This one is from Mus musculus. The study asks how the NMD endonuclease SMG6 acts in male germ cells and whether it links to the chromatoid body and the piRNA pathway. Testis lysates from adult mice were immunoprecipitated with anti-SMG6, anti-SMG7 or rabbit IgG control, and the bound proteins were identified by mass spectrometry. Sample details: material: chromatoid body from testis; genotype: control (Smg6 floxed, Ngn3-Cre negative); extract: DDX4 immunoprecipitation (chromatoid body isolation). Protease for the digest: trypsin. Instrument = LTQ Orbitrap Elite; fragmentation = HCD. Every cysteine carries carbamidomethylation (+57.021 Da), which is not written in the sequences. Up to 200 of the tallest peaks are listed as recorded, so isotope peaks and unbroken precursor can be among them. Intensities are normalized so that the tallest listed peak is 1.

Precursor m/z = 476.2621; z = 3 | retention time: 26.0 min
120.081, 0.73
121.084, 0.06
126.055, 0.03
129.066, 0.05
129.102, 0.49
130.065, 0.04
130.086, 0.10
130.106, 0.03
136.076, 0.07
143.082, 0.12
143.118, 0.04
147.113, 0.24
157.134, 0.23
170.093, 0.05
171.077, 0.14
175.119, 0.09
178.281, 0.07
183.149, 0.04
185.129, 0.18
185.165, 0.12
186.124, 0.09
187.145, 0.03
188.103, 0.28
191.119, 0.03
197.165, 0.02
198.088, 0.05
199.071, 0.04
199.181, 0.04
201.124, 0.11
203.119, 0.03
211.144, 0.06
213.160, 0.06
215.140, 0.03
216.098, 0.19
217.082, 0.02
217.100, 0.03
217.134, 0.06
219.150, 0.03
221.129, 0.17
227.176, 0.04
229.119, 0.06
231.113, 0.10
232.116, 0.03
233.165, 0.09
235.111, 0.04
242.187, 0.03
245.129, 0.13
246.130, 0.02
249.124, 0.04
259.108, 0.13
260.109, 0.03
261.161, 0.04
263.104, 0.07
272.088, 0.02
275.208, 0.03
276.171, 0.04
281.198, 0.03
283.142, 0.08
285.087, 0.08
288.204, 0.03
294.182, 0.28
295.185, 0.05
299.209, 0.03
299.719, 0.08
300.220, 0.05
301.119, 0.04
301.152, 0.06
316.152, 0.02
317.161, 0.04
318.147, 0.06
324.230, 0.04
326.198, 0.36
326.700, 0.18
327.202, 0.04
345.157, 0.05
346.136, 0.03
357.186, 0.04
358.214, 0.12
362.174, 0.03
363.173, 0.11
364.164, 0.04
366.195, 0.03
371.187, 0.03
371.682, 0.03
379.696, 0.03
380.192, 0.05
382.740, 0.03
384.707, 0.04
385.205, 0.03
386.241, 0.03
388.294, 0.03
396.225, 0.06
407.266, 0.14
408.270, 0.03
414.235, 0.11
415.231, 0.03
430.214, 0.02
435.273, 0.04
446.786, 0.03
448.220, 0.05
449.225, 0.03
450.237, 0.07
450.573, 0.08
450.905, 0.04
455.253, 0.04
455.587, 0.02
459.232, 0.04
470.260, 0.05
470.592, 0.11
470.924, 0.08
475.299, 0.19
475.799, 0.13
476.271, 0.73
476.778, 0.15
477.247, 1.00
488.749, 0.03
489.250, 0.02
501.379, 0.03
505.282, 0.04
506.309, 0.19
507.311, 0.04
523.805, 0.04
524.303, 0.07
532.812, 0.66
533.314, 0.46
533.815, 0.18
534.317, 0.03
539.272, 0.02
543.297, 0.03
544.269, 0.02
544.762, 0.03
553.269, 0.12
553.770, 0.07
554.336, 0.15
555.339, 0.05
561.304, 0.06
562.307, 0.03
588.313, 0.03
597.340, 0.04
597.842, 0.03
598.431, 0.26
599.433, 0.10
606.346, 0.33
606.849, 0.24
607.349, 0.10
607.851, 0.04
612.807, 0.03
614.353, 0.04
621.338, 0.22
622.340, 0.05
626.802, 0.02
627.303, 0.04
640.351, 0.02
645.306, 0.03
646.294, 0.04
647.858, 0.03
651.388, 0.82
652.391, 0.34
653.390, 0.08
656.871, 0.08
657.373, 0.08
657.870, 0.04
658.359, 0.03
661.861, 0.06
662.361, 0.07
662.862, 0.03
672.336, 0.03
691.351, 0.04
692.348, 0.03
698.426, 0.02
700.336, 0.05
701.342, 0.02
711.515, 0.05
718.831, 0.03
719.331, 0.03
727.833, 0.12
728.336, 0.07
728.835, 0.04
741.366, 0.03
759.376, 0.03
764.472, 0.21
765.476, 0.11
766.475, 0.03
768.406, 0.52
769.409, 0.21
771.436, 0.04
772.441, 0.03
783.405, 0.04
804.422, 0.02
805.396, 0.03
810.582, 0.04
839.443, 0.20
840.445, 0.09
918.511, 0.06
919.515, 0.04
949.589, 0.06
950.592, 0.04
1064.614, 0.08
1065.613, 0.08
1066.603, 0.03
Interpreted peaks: 147.11 (y1 +K); 294.18 (y2 +F); 407.27 (y3 +L); 554.34 (y4 +F); 651.39 (y5 +P); 326.20 (y5^2+); 764.47 (y6 +L); 382.74 (y6^2+); 446.79 (y7^2+ +K); 949.59 (y8 +G); 1064.61 (y9 +N[+0.9840]); 532.81 (y9^2+); 606.35 (y10^2+ +F); 656.87 (y11^2+ +T); 216.10 (b2 +NT); 129.10 (y1-H2O); 130.09 (y1-NH3); 276.17 (y2-H2O); 524.30 (y9-NH3^2+); 198.09 (b2-H2O); 199.07 (b2-NH3); 345.16 (b3-H2O); 645.31 (b6-H2O); 759.38 (b7-NH3); 379.70 (b7-H2O^2+); 380.19 (b7-NH3^2+); 188.10 (a2); 470.26 (parent-H2O^3+); 470.59 (parent-NH3^3+); 183.15 (internal-LP-CO); 186.12 (internal-GK); 211.14 (internal-LP); 217.13 (internal-PF-CO); 221.13 (internal-TF-CO); 231.11 (internal-TF-H2O); 233.17 (internal-FL-CO); 242.19 (internal-KL); 245.13 (internal-PF); 249.12 (internal-TF); 261.16 (internal-FL); 263.10 (internal-FN[+0.9840]); 299.21 (internal-GKL); 301.15 (internal-N[+0.9840]GK); 358.21 (internal-LPF); 414.24 (internal-N[+0.9840]GKL); 448.22 (internal-FN[+0.9840]GK); 505.28 (internal-PFLF); 120.08 (imm. F); 121.08 (imm. F iso1); 130.11 (y1-H2O iso1); 217.10 (b2 iso1); 232.12 (internal-TF-H2O iso1); 246.13 (internal-PF iso1); 295.19 (y2 iso1); 326.70 (y5^2+ iso1); 327.20 (y5^2+ iso2); 408.27 (y3 iso1); 449.23 (internal-FN[+0.9840]GK iso1); 470.92 (parent-NH3^3+ iso1); 533.31 (y9^2+ iso1); 533.82 (y9^2+ iso2); 534.32 (y9^2+ iso3); 555.34 (y4 iso1); 606.85 (y10^2+ iso1); 607.35 (y10^2+ iso2); 607.85 (y10^2+ iso3); 652.39 (y5 iso1); 653.39 (y5 iso2); 657.37 (y11^2+ iso1); 657.87 (y11^2+ iso2); 765.48 (y6 iso1); 766.48 (y6 iso2); 950.59 (y8 iso1); 1065.61 (y9 iso1)
Candidates, best first:
1. NTFN[+0.9840]GKLPFLFK | firm
Mods: deamidation on N4; Chemical formula: C70H103N15O17; Monoisotopic mass: 1425.7656 Da; Explained intensity: 50%; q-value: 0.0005